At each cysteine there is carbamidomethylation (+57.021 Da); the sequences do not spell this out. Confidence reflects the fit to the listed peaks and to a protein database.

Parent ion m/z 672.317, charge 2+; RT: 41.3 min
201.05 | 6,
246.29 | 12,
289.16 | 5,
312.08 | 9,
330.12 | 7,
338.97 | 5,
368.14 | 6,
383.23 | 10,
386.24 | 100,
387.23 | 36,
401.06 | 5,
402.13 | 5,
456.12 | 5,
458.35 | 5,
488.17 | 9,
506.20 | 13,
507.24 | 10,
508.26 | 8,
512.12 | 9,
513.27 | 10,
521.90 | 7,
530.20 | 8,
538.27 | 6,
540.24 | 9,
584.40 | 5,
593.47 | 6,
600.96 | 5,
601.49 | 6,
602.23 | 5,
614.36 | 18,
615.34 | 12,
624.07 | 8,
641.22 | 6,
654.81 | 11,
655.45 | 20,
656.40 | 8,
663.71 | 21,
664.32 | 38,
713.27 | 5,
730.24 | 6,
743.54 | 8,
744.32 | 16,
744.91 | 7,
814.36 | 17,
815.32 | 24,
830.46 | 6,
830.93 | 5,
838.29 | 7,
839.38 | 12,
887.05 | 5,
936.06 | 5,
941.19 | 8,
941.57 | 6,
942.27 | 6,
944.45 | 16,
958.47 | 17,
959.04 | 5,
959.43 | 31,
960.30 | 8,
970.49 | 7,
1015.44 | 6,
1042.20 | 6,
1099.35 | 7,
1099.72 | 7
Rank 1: EAEAEAEDIPAAK - 0.99
PTMs: none
Chemical formula: C56H90N14O24
Theoretical neutral mass: 1342.6252 Da
Species: Prymnesium parvum
Fragment annotation:
m/z 289.16: y3
m/z 312.08: b3-H2O
m/z 330.12: b3
m/z 368.14: y4-H2O
m/z 383.23: b4-H2O
m/z 386.24: y4
m/z 387.23: y4 isotope
m/z 401.06: b4
m/z 512.12: b5-H2O
m/z 530.20: b5
m/z 614.36: y6
m/z 730.24: b7
m/z 743.54: y7
m/z 814.36: y8
m/z 958.47: b9

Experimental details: Biological source: Prymnesium parvum. Conditions of this sample: strain: 12B1; material: lyophilized cell pellet; extract: tryptic peptides (urea/SDS lysate). Digested with trypsin. The measurements used Orbitrap Fusion as the mass spectrometer and CID for fragmentation. The fragment scans are low resolution (about ±0.5 m/z).